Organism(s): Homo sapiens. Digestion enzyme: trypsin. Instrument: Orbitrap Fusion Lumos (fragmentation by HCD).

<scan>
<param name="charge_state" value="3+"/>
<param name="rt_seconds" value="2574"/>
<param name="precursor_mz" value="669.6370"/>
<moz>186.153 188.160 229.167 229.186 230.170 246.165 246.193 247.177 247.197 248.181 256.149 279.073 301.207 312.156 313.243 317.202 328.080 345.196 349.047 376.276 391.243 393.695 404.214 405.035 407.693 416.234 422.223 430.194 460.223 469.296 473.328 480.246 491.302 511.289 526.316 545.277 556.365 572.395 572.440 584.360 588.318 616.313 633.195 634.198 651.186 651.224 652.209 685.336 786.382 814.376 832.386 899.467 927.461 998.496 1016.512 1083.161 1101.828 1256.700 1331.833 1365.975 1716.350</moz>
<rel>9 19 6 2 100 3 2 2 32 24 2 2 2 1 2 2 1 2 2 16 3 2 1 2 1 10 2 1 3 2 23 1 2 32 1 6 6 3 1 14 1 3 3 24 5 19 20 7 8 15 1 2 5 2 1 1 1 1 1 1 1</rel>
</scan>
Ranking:
- [TMT6plex]-ADEAS[Phospho]ELAC[Carbamidomethyl]PT[Phospho]PK[TMT6plex], high
Molecular formula: C73[13C]8H135N17[15N]2O33P2S
Mass error: +0.8 ppm
Share of listed intensity explained: 42%
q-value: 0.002
Protein match: Fatty acid synthase (FASN, P49327)
Protein positions: 2194-2206
Taxon: Homo sapiens
Measured neutral mass: 2005.889 Da
Residues the ladder does not order: S5-T11
What each peak is: intact tag = 230.170, y2 = 473.328, y1 = 376.276, b6-H3PO4 = 814.376, b2 = 416.234, b5-H3PO4 = 685.336, b3 = 545.277, y3-H3PO4 = 556.365, b7-H3PO4 = 927.461, b4 = 616.313, b8-H3PO4 = 998.496, b1 = 301.207, a4 = 588.318